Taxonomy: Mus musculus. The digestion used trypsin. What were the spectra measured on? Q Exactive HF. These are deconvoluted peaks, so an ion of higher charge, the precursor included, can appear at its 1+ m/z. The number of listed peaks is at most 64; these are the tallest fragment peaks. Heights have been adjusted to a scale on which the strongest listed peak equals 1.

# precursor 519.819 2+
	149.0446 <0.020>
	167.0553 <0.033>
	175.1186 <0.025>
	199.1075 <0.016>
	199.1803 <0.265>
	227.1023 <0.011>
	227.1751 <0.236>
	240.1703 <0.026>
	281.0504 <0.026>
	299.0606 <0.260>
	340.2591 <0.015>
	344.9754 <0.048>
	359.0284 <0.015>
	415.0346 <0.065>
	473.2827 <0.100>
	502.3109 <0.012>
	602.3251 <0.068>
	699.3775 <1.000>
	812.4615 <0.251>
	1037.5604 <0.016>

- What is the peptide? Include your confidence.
  LILPEAQVR
How sure: 0.99

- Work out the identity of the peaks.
  y1 175.1186, int PE-CO 199.1075, a2 199.1803, int PE 227.1023, b2 227.1751, b3 340.2591, y4 473.2827, y5 602.3251, y6 699.3775, y7 812.4615

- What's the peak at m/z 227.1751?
  m/z 227.1751 is labelled b2, which refers to the first 2 residues (LI), charge 1+.